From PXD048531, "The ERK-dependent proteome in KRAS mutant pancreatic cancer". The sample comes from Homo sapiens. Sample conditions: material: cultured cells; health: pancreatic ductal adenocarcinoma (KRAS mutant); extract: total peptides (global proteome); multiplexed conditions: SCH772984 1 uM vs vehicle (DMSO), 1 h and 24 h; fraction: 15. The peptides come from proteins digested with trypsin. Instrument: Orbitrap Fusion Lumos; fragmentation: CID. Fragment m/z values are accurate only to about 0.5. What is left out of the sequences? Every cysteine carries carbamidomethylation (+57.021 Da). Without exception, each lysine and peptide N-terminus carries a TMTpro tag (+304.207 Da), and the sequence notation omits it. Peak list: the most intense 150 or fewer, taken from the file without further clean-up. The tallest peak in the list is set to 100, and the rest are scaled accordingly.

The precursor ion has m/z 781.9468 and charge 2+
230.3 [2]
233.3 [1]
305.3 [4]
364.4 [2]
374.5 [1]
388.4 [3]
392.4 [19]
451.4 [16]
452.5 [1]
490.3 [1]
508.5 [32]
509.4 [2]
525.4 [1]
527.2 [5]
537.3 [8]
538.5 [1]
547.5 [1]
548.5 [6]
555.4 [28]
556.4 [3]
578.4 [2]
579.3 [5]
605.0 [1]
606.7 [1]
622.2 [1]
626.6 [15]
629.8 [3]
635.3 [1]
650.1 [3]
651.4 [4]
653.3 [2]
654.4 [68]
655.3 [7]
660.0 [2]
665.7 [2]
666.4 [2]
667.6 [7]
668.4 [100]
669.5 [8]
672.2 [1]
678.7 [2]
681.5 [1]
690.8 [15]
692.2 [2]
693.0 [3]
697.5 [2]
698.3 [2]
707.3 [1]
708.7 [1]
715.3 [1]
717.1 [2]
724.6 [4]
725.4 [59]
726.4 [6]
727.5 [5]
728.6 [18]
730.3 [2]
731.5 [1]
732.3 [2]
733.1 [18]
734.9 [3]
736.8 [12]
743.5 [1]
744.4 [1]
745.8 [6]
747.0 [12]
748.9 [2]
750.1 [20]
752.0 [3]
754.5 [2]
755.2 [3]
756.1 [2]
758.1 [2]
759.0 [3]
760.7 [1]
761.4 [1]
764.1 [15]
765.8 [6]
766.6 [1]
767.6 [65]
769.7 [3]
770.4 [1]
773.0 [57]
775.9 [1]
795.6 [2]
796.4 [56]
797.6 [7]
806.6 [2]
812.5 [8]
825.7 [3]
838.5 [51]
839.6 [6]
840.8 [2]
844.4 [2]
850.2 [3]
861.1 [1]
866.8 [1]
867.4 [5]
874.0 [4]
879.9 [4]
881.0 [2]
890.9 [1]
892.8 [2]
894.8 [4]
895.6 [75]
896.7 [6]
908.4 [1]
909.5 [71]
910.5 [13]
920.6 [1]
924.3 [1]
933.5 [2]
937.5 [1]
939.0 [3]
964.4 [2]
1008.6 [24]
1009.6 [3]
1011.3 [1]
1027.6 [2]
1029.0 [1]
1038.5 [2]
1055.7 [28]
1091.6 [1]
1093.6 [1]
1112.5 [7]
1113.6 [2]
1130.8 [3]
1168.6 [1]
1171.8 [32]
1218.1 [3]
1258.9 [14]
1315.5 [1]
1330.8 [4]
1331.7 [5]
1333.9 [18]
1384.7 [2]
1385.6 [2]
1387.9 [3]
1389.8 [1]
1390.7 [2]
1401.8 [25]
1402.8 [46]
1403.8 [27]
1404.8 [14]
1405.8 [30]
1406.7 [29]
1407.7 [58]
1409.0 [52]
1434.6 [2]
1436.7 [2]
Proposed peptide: SYVAAVCGK (almost certain)
Modifications: only the fixed ones | Molecular formula: C57[13C]14H117N13[15N]4O19S | Calculated monoisotopic mass: 1561.8783 Da | Bond coverage: 8 of 8 | Neutral mass: 1561.879 Da | Specificity: one end was not made by the enzyme
Labelled peaks: 364.4 [a1], 392.4 [b1], 451.4 [y1], 452.5 [y1 M+1], 508.5 [y2], 509.4 [y2 M+1], 527.2 [a2], 537.3 [b2-18], 538.5 [b2-18 M+1], 555.4 [b2], 556.4 [b2 M+1], 626.6 [a3], 651.4 [y3-17], 654.4 [b3], 655.3 [b3 M+1], 668.4 [y3], 669.5 [y3 M+1], 725.4 [b4], 726.4 [b4 M+1], 767.6 [y4], 773.0 [prec-18^2], 796.4 [b5], 797.6 [b5 M+1], 838.5 [y5], 839.6 [y5 M+1], 895.6 [b6], 896.7 [b6 M+1], 909.5 [y6], 910.5 [y6 M+1], 1008.6 [y7], 1009.6 [y7 M+1], 1027.6 [a7], 1055.7 [b7], 1112.5 [b8], 1113.6 [b8 M+1], 1171.8 [y8]